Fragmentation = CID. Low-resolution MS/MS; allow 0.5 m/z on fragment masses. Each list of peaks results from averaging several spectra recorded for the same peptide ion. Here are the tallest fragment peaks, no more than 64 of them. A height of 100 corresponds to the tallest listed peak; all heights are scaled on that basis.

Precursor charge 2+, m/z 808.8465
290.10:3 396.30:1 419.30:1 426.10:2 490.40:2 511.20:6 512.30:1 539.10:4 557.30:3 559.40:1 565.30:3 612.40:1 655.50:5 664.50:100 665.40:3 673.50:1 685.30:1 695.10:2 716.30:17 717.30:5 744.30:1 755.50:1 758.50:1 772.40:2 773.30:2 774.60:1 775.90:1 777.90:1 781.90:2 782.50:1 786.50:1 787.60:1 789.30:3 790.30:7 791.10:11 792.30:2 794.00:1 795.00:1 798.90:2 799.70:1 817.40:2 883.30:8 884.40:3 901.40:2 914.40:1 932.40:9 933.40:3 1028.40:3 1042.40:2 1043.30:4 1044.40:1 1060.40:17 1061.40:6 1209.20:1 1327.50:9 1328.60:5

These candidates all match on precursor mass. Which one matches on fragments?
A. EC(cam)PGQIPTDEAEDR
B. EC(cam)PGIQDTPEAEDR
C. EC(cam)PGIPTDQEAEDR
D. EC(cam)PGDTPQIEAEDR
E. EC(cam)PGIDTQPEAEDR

The answer is B. Matched b and y ions: 10 for A, 13 for B, 9 for C, 7 for D and 11 for E.

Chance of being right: 99%
Assignments:
426.10 b4-H2O+
490.40 y4+
539.10 b5-H2O+
557.30 b5+
664.50 y12++
716.30 y6+
717.30 y6+ 13C
883.30 b8-H2O+
901.40 b8+
932.40 y8+
933.40 y8+ 13C
1060.40 y9+
1061.40 y9+ 13C
1327.50 b12+ or y12+